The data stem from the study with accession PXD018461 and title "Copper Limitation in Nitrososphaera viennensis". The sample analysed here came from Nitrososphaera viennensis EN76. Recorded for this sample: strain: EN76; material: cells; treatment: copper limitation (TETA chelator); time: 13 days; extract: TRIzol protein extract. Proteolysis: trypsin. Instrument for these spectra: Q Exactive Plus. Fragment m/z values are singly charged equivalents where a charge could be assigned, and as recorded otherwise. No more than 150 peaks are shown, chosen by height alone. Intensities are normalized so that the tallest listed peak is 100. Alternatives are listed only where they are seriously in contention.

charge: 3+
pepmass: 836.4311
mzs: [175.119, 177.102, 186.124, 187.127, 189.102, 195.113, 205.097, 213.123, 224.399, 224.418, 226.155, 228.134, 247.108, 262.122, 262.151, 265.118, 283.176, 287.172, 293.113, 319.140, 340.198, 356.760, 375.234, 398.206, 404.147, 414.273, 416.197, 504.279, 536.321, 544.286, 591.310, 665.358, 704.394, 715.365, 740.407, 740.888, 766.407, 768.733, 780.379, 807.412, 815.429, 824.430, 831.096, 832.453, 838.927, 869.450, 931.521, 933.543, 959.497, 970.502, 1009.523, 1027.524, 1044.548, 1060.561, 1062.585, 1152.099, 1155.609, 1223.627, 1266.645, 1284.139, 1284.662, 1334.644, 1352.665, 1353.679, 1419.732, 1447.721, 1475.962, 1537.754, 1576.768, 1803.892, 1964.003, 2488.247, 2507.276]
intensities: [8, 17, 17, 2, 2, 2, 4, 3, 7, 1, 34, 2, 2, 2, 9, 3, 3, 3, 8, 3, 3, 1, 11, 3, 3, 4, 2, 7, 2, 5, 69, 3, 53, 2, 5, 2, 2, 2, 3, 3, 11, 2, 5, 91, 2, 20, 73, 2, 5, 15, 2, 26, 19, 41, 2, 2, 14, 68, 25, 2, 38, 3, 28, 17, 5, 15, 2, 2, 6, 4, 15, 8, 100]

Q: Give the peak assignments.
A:
175.119  y1
262.151  y2
375.234  y3
504.279  y4
591.310  y5
704.394  y6
832.453  y7
931.521  y8
1060.561  y9
1223.627  y10
1352.665  y11
740.888  y12^2
1964.003  y17
1152.099  y21^2
205.097  b2
262.122  b3
319.140  b4
416.197  b5
544.286  b6
740.407  b8
869.450  b9
970.502  b10
1027.524  b11
1155.609  b12
1284.662  b13
1447.721  b14
1576.768  b15
1803.892  b17
815.429  y7-NH3
1334.644  y11-H2O
1009.523  b11-H2O
1266.645  b13-H2O
715.365  b14-H2O^2
780.379  b15-NH3^2
177.102  a2
1419.732  a14
2507.276  precursor
186.124  internal-GK
226.155  internal-PK
228.134  internal-VQ
265.118  internal-EY-CO
283.176  internal-GPK
287.172  internal-TGK
293.113  internal-EY
340.198  internal-GGPK
187.127  internal-GK isotope
1353.679  y11 isotope

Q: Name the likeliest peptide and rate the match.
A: GFGGPKPVETGKEYEVQISEISR 99%

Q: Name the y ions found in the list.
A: y1, y2, y3, y4, y5, y6, y7, y8, y9, y10, y11, y12, y17 and y21.